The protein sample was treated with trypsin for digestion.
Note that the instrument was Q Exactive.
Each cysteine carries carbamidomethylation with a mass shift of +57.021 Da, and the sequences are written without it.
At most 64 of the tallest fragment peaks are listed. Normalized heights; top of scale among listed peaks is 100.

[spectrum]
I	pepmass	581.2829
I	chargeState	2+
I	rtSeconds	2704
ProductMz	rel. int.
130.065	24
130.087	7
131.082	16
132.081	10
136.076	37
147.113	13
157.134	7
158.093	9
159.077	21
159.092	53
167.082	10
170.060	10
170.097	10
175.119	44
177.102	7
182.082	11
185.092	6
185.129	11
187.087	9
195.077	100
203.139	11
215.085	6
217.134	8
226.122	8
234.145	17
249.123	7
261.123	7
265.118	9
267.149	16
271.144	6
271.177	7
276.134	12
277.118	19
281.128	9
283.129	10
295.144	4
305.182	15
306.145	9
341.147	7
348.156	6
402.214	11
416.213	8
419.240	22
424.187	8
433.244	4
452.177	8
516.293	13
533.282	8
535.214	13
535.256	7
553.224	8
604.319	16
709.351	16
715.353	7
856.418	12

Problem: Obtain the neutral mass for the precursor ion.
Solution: The calculation (m/z − 1.00728) × 2 returns 1160.551 Da.

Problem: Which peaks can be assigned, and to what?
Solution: {"y1-NH3": 130.087, "a2": 131.082, "y1": 147.113, "b2": 159.077, "y2": 234.145, "y3": 305.182, "b3": 306.145, "y4-NH3": 416.213, "y4": 433.244, "y6": 709.351, "y7": 856.418}

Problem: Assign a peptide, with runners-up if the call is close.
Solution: {"TGFFEFQASK": "high, 99%"}

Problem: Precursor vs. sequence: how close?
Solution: By calculation the m/z is 581.2824, which means an error of +0.9 ppm.